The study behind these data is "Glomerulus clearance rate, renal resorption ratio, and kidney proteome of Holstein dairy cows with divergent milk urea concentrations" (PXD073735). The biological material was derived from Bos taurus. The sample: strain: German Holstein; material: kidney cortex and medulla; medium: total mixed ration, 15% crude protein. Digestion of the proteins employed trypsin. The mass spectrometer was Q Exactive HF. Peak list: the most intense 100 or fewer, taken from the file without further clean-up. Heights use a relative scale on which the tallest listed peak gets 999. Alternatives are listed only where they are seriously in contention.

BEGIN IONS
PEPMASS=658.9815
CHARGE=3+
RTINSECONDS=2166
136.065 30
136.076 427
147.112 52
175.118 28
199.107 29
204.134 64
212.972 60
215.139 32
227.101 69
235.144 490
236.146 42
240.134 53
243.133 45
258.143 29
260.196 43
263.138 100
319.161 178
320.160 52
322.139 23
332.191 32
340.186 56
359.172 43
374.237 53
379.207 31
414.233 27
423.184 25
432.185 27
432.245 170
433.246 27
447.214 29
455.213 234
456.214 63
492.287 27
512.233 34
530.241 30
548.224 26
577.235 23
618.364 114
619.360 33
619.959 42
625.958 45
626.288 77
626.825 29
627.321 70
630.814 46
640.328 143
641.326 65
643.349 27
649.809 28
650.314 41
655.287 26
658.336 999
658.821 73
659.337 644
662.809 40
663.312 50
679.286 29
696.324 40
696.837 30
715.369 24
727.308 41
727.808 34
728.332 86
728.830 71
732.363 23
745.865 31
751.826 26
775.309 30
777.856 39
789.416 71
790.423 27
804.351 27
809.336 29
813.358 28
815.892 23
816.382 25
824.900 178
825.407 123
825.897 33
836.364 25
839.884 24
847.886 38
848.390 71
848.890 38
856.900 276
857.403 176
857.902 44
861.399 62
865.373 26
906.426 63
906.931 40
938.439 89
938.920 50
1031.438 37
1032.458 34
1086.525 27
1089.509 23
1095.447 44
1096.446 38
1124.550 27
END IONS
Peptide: VYGTVMHM(ox)NHGNPFNLK
Probability correct: 0.95
Alternative assignments: VYGTVM(ox)HMNHGNPFNLK (prob. 0.05)
Mods: oxidation on M8
Chemical formula: C87H131N25O24S2
Monoisotopic mass: 1973.9240 Da
Residues the ladder does not order: H7-H10, G11-N12, P13-F14
What each peak is (first sequence):
136.076 Imm-Y
147.112 y1
235.144 a2
236.146 a2+i
240.134 internal GTV-18
258.143 internal GTV
260.196 y2
263.138 b2
320.160 b3
322.139 internal YGT
359.172 internal NPF
374.237 y3
618.364 y5
625.958 y16^3
626.288 y16^3+i
630.814 y11-64^2
662.809 y11^2
663.312 y11^2+i
679.286 b12^2
715.369 y6-17
728.332 y12^2
728.830 y12^2+i
745.865 y13-64^2
777.856 y13^2
789.416 y7
790.423 y7+i
824.900 y15-64^2
825.407 y15-64^2+i
847.886 y15-18^2
848.390 y15-17^2
848.890 y15-17^2+i
856.900 y15^2
857.403 y15^2+i
857.902 y15^2+2i
906.426 y16-64^2
906.931 y16-64^2+i
938.439 y16^2
1031.438 b9-18